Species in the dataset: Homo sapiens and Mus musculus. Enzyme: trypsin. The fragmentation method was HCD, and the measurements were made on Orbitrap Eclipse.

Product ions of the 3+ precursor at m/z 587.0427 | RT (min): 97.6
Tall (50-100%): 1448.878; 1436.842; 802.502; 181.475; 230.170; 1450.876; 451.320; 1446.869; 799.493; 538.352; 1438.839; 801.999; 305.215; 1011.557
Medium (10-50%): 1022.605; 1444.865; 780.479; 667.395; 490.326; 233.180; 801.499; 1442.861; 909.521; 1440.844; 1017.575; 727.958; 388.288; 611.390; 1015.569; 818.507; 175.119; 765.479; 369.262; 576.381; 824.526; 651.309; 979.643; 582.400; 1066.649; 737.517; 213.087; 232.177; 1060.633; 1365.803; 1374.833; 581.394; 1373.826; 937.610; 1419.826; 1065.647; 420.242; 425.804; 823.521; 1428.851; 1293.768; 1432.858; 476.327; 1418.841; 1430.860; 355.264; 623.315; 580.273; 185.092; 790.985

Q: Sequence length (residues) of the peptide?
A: Peptide length = 7 residues.

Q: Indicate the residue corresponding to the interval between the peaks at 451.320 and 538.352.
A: The step is 87.032; serine (S) has residue mass 87.032 and matches it.

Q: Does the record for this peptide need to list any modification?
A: Yes, it has a TMTpro tag on the N-terminus, a TMTpro tag on K1 and a TMTpro tag on K7.

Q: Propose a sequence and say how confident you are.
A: (tmtpro)-K(tmtpro)LELESK(tmtpro) [99%]

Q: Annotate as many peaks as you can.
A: y1 at 451.320, y2 at 538.352, y3 at 667.395, y4 at 780.479, y5 at 909.521, y6 at 1022.605, b1 at 737.517, b1²⁺ at 369.262, b2²⁺ at 425.804, b3 at 979.643, b3²⁺ at 490.326, b5²⁺ at 611.390, tag ion at 305.215

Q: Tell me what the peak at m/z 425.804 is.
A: The m/z 425.804 peak is b2²⁺, meaning the first 2 residues (KL), charge 2+.

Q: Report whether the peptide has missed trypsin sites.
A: Number missed: 1, directly after K1.